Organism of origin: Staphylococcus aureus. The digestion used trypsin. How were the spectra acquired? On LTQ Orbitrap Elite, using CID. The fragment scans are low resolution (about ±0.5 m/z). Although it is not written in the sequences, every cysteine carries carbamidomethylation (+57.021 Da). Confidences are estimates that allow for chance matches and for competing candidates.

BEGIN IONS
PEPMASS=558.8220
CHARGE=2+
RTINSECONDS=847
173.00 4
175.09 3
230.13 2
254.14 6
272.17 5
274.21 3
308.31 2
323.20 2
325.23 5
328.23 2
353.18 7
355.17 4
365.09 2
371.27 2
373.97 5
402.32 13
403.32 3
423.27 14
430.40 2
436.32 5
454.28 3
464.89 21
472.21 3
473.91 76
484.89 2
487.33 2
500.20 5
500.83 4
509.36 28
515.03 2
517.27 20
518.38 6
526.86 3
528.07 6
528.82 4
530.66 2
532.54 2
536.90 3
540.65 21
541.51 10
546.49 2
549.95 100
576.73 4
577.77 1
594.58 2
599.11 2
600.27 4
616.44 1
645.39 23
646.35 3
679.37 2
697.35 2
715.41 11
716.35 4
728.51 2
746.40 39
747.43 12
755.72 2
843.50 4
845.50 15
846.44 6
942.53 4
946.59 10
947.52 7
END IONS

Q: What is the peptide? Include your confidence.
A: VATVTKDQVR
Confidence in the match: 0.99
Alternative assignments: none

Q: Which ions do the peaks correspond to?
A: 175.09 [y(1)], 254.14 [b(3)-18], 272.17 [b(3)], 274.21 [y(2)], 353.18 [b(4)-18], 371.27 [b(4)], 402.32 [y(3)], 403.32 [y(3) isotope], 423.27 [y(7)^2+], 454.28 [b(5)-18], 464.89 [y(8)-18^2+], 472.21 [b(5)], 473.91 [y(8)^2+], 509.36 [y(9)^2+], 517.27 [y(4)], 518.38 [y(4) isotope], 549.95 [p-18^2+], 600.27 [b(6)], 645.39 [y(5)], 646.35 [y(5) isotope], 697.35 [b(7)-18], 715.41 [b(7)], 716.35 [b(7) isotope], 746.40 [y(6)], 747.43 [y(6) isotope], 843.50 [b(8)], 845.50 [y(7)], 846.44 [y(7) isotope], 942.53 [b(9)], 946.59 [y(8)], 947.52 [y(8) isotope]

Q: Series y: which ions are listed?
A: y1, y2, y3, y4, y5, y6, y7, y8 and y9.

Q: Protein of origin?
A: Large ribosomal subunit protein uL11 (rplK, P0A0F1), residues 97 to 106.

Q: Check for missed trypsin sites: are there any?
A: Missed cleavages: 1; C-terminal to K6.

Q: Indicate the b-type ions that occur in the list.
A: b3, b4, b5, b6, b7, b8 and b9.